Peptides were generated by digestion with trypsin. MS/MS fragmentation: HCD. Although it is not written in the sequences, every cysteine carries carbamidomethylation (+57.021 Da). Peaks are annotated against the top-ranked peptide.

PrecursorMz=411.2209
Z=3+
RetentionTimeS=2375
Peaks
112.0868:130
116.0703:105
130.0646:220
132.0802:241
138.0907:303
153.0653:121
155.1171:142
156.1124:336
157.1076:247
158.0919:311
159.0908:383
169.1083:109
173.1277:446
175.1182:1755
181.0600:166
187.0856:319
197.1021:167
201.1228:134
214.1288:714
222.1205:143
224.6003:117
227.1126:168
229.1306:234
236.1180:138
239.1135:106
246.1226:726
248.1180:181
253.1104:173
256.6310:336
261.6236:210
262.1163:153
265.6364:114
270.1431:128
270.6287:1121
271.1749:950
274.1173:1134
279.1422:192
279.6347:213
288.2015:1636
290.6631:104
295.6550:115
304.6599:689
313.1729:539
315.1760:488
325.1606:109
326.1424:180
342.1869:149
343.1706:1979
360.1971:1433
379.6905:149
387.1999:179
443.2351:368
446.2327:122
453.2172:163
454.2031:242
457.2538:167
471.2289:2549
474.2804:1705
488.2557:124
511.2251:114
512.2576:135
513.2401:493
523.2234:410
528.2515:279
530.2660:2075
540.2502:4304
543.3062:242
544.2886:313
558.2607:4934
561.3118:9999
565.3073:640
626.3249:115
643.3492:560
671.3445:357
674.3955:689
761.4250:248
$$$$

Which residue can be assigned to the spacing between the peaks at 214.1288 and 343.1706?
The gap comes to 129.0418. The residue that fits is glutamate (E), residue mass 129.0426.

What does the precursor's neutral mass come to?
1230.641 Da, calculated as (m/z − 1.00728) × 3.

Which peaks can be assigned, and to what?
imm(R-NH3) (112.09), y1-H2O (157.11), y1-NH3 (158.09), imm(W) (159.09), internal SI-CO (173.13), y1 (175.12), b2-NH3 (197.10), internal SI (201.12), b2 (214.13), b4-H2O++ (227.11), y3-NH3++ (229.13), b4++ (236.12), internal SW-CO (246.12), b5-H2O++ (270.63), y2-NH3 (271.17), internal SW (274.12), b5++ (279.63), y2 (288.20), a3 (315.18), b3-H2O (325.16), b3-NH3 (326.14), b3 (343.17), b7++ (379.69), internal ISW (387.20), a4 (443.24), b4-H2O (453.22), b4-NH3 (454.20), y3-NH3 (457.25), b4 (471.23), y3 (474.28), a5 (530.27), b5-H2O (540.25), y4-H2O (543.31), y4-NH3 (544.29), b5 (558.26), y4 (561.31), a6 (643.35), b6 (671.34), y5 (674.40), y6 (761.43)

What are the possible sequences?
RGEQSISWLR
Est. probability: 99%

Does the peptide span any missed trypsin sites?
Total missed: 1 (after R1).